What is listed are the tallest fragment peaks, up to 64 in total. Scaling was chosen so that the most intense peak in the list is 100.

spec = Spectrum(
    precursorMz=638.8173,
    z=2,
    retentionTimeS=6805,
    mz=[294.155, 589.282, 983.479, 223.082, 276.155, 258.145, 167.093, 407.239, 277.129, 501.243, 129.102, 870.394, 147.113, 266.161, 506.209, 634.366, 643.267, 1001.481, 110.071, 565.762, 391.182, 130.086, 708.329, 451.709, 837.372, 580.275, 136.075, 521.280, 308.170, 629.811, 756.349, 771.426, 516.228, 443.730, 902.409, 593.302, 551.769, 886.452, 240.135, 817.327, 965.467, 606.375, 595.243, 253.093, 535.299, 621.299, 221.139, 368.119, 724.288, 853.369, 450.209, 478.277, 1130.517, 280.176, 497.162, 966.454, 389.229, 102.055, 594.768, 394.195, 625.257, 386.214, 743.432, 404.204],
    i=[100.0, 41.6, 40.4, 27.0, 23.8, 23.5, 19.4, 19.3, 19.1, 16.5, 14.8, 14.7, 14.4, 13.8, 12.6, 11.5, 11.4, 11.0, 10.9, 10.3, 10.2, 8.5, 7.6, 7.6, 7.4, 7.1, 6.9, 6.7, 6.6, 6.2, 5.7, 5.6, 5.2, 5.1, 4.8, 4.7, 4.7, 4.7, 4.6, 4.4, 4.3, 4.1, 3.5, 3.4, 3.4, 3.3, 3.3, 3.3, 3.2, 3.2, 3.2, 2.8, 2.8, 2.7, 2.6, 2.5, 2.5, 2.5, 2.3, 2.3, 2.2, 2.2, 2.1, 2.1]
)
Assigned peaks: Imm-E 102.06; Imm-H 110.07; y1-H2O 129.10; y1-NH3 130.09; y1 147.11; int HD 253.09; y2-H2O 258.15; a2 266.16; y2 276.16; int H[+57.0215]L-CO 280.18; b2 294.16; int H[+57.0215]L 308.17; int HDD 368.12; b6^2 386.21; b3-H2O 389.23; y3 391.18; b3 407.24; b7^2 443.73; int LNLH 478.28; int HDDE 497.16; b8^2 501.24; y4 506.21; b4 521.28; int H[+57.0215]LNL 535.30; b9^2 565.76; y9-H2O^2 580.28; y9^2 589.28; a5 606.38; y5-H2O 625.26; p-H2O^2 629.81; b5 634.37; y5 643.27; a6 743.43; y6 756.35; b6 771.43; y7-NH3 853.37; y7 870.39; b7 886.45; y8-H2O 965.47; y8-NH3 966.45; y8 983.48; b8 1001.48; b9 1130.52
Proposed sequence: VH[+57.0215]LNLHDDEK, probability 0.90
Molecular formula: C54H85N17O19
Monoisotopic mass: 1275.6208 Da
Mass error: -0.6 ppm
Matched intensity: 77%
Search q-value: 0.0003
Taxon: Helicobacter pylori
Residues whose order the peaks leave open: none

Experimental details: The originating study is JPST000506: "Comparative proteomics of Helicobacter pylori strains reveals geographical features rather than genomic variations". Recorded for this sample: organism: Helicobacter pylori. Enzyme used for proteolysis: trypsin.